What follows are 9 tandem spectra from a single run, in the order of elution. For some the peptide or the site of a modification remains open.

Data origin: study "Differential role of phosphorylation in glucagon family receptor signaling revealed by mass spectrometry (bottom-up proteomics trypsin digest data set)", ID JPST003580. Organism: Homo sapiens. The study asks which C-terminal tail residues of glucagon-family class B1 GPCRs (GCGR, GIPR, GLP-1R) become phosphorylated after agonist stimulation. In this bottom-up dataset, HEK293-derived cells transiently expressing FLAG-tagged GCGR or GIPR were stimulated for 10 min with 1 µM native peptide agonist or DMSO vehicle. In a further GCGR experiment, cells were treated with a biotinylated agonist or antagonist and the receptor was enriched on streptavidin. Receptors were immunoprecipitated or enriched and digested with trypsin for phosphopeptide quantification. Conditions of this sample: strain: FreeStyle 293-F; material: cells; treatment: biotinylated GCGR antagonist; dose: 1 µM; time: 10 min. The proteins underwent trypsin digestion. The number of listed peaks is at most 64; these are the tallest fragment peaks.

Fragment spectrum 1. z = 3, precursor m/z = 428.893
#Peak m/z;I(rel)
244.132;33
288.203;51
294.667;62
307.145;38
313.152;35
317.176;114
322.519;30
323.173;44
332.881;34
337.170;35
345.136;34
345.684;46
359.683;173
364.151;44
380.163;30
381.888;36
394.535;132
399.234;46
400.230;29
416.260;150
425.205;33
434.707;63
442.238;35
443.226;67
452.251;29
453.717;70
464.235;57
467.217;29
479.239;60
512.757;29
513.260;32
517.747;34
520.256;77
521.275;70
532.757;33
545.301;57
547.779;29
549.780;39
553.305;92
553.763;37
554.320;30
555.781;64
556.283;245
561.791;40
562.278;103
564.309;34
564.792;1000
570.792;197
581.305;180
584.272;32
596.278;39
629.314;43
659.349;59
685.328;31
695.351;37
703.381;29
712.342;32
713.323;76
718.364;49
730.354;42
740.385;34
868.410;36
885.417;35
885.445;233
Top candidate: (cam)-VSRPENEQLR
ID confidence: 85%
Other candidates: none
Share of listed intensity explained: 47%
Bonds covered: 8 of 9
Source protein: Protein LSM14 homolog A (LSM14A, Q8ND56)
Organism: Homo sapiens
Annotated peaks:
| m/z | ion |
|---|---|
| 244.132 | b2 |
| 288.203 | y2 |
| 399.234 | y3-NH3 |
| 400.230 | b3 |
| 416.260 | y3 |
| 434.707 | y7-NH3^2 |
| 443.226 | y7^2 |
| 512.757 | y8-NH3^2 |
| 513.260 | y8-NH3^2 13C |
| 521.275 | y8^2 |
| 545.301 | y4 |
| 555.781 | b9^2 |
| 556.283 | y9-NH3^2 |
| 564.792 | y9^2 |
| 659.349 | y5 |
| 868.410 | y7-NH3 |
| 885.445 | y7 |

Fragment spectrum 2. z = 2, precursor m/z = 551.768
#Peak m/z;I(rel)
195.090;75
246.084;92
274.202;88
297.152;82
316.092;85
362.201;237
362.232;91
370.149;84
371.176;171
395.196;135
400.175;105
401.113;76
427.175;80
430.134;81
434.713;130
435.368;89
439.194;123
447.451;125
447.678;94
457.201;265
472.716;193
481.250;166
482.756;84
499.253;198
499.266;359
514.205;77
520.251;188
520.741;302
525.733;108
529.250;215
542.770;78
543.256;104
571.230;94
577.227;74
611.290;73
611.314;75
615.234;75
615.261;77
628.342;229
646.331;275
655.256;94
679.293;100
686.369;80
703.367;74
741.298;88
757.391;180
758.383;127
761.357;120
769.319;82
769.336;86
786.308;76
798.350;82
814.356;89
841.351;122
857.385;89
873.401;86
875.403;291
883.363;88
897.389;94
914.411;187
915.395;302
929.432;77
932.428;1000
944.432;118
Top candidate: no confident match

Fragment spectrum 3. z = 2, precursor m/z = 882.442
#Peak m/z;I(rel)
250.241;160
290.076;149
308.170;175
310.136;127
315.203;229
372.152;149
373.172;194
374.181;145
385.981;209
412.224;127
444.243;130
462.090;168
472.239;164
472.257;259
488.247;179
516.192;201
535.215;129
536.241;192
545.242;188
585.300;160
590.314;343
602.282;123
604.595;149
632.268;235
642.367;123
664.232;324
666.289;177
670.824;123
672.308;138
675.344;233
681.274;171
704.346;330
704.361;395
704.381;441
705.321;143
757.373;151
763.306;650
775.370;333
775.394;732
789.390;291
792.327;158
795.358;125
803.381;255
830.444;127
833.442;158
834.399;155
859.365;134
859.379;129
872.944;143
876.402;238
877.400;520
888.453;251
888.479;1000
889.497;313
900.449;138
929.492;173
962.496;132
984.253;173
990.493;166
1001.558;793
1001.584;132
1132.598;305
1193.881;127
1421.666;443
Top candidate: VSGVEC(cam)MIIAND(cam)ATVK
ID confidence: 70%
Other candidates: none
Annotated peaks:
| m/z | ion |
|---|---|
| 373.172 | internal SGVE |
| 444.243 | a5 |
| 472.239 | b5 |
| 590.314 | y5 |
| 632.268 | b6 |
| 704.361 | y6 |
| 757.373 | y7-H2O |
| 763.306 | b7 |
| 775.394 | y7 |
| 789.390 | y14^2 |
| 876.402 | b8 |
| 888.479 | y8 |
| 1001.558 | y9 |
| 1132.598 | y10 |
| 1421.666 | y12 |

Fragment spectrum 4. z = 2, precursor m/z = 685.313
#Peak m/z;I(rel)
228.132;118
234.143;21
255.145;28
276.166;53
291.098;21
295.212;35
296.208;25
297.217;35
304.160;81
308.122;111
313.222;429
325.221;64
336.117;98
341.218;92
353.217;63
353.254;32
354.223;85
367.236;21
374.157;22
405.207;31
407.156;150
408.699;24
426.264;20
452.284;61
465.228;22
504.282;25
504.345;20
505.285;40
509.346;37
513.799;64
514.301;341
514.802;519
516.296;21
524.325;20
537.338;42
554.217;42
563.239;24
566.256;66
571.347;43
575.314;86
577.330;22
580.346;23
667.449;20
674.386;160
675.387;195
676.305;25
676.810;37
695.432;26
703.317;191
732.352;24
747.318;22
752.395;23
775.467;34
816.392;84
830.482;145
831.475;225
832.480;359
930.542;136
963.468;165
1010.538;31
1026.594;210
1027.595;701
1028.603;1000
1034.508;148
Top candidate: D(cam)YAFIHFDER
ID confidence: 25%
Other candidates: (cam)-DYAFIHFDER (10%)
Annotated peaks for the first candidate:
| m/z | ion |
|---|---|
| 304.160 | y2 |
| 308.122 | a2 |
| 336.117 | b2 |
| 407.156 | b3 |
| 408.699 | y6^2 |
| 554.217 | b4 |
| 566.256 | y4 |
| 676.305 | p-H2O^2 |
| 676.810 | p-NH3^2 |
| 703.317 | y5 |
| 816.392 | y6 |
| 963.468 | y7 |
| 1034.508 | y8 |

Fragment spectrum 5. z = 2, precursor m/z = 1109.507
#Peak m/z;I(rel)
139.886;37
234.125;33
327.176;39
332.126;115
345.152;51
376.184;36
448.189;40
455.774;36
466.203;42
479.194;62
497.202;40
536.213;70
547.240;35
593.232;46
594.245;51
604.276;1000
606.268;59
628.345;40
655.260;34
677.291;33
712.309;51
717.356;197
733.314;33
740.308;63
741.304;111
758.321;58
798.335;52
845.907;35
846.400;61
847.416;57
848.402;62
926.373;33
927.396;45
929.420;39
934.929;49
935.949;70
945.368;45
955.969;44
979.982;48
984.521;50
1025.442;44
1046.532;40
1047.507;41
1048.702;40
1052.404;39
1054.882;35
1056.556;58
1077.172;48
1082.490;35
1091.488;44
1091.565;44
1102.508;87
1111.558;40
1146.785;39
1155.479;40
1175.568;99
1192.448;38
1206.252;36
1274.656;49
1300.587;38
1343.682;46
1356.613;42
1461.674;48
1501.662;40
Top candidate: (cam)-EYFGGFGEVESIELPMDNK
ID confidence: 30%
Other candidates: E(cam)YFGGFGEVESIELPMDNK (25%)
Annotated peaks for the first candidate:
| m/z | ion |
|---|---|
| 332.126 | b2-H2O |
| 376.184 | y3 |
| 479.194 | b3-H2O |
| 497.202 | b3 |
| 536.213 | b4-H2O |
| 593.232 | b5-H2O |
| 604.276 | y5 |
| 717.356 | y6 |
| 740.308 | b6-H2O |
| 758.321 | b6 |
| 846.400 | y7 |
| 926.373 | b8-H2O |
| 934.929 | y17^2 |
| 1025.442 | b9-H2O |
| 1046.532 | y9 |
| 1175.568 | y10 |
| 1501.662 | b13 |

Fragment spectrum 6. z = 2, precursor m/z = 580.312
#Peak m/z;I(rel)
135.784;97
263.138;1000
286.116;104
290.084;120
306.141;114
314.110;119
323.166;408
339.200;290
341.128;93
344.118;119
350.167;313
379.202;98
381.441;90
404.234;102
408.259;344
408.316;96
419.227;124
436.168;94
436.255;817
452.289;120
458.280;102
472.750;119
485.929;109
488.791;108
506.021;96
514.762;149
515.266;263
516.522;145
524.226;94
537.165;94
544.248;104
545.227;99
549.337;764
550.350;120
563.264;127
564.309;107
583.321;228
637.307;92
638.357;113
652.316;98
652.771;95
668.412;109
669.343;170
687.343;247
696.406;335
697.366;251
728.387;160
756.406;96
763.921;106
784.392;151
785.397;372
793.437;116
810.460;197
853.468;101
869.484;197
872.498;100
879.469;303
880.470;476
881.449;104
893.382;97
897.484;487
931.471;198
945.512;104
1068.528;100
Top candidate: LPPQIFNSPF
ID confidence: 99%
Other candidates: none
Share of listed intensity explained: 50%
Bonds covered: 5 of 9
Source protein: Probable helicase with zinc finger domain (HELZ, P42694)
Organism: Homo sapiens
Specificity: one end was not made by the enzyme
Annotated peaks:
| m/z | ion |
|---|---|
| 263.138 | y2 |
| 339.200 | internal PQI |
| 350.167 | y3 |
| 408.259 | a4 |
| 419.227 | b4-NH3 |
| 436.255 | b4 |
| 549.337 | b5 |
| 583.321 | internal PPQIF |
| 668.412 | a6 |
| 687.343 | internal PQIFNS |
| 696.406 | b6 |
| 697.366 | internal PPQIFN |
| 810.460 | b7 |
| 869.484 | a8 |
| 879.469 | b8-H2O |
| 897.484 | b8 |
| 931.471 | y8-H2O |

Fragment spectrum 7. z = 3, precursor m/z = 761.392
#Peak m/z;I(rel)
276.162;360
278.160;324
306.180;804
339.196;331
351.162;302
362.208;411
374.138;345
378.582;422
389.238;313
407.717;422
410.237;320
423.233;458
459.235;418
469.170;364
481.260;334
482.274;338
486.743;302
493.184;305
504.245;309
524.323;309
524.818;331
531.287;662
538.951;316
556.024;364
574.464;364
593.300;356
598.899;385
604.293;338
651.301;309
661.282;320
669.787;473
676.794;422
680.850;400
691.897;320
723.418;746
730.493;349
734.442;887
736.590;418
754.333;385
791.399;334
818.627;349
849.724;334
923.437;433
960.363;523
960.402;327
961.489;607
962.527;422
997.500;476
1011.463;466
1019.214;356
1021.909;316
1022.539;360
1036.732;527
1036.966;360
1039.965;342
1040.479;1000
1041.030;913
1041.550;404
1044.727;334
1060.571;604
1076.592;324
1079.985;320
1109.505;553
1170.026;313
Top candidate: (cam)-IYLTADNLVLNLQDESFTR
ID confidence: 35%
Other candidates: none
Annotated peaks:
| m/z | ion |
|---|---|
| 276.162 | y2 |
| 306.180 | a2 |
| 423.233 | y3 |
| 754.333 | y6 |
| 961.489 | b8 |
| 1060.571 | b9 |
| 1109.505 | y9 |

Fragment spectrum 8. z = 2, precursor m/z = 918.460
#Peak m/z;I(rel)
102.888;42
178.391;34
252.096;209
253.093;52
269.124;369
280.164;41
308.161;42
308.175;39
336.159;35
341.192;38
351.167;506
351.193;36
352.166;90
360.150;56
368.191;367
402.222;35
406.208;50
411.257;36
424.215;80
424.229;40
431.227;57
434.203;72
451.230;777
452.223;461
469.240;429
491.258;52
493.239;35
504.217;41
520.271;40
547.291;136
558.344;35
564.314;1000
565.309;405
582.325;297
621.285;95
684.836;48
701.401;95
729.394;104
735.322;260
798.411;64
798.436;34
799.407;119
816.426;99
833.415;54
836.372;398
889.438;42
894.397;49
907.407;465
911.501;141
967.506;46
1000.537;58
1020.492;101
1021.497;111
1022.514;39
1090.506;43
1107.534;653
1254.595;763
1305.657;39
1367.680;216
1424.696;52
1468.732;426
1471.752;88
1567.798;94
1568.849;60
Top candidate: (cam)-NPVTIFSLATNEMWR
ID confidence: 60%
Other candidates: none
Annotated peaks:
| m/z | ion |
|---|---|
| 252.096 | b2-NH3 |
| 269.124 | b2 |
| 351.167 | b3-NH3 |
| 368.191 | b3 |
| 411.257 | internal PVTI |
| 451.230 | b4-H2O |
| 469.240 | b4 |
| 564.314 | b5-H2O |
| 582.325 | b5 |
| 621.285 | y4 |
| 701.401 | a6 |
| 729.394 | b6 |
| 735.322 | y5 |
| 798.411 | b7-H2O |
| 799.407 | b7-NH3 |
| 816.426 | b7 |
| 836.372 | y6 |
| 907.407 | y7 |
| 911.501 | b8-H2O |
| 1000.537 | b9 |
| 1020.492 | y8 |
| 1021.497 | y8 13C |
| 1090.506 | y9-NH3 |
| 1107.534 | y9 |
| 1254.595 | y10 |
| 1367.680 | y11 |
| 1468.732 | y12 |
| 1567.798 | y13 |

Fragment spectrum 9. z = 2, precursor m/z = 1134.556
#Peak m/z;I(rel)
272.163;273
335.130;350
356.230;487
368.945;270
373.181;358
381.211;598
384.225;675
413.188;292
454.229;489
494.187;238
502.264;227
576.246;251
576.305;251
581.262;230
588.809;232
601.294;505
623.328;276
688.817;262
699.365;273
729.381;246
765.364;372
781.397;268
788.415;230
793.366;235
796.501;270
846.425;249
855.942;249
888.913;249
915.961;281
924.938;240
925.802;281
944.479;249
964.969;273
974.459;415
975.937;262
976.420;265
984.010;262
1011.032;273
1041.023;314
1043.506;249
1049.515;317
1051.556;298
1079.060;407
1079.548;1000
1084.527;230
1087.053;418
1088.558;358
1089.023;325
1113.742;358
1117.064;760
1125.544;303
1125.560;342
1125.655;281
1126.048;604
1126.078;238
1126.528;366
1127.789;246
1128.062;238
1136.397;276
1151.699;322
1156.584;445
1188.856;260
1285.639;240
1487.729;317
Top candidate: VGNLSFYTTEEQIYELFSK
ID confidence: 55%
Other candidates: none
Annotated peaks:
| m/z | ion |
|---|---|
| 356.230 | a4 |
| 381.211 | y3 |
| 384.225 | b4 |
| 454.229 | b5-NH3 |
| 601.294 | b6-NH3 |
| 623.328 | y5 |
| 781.397 | b7 |
| 1125.560 | p-H2O^2 |
| 1126.048 | p-NH3^2 |
| 1156.584 | y9 |
| 1285.639 | y10 |
| 1487.729 | y12 |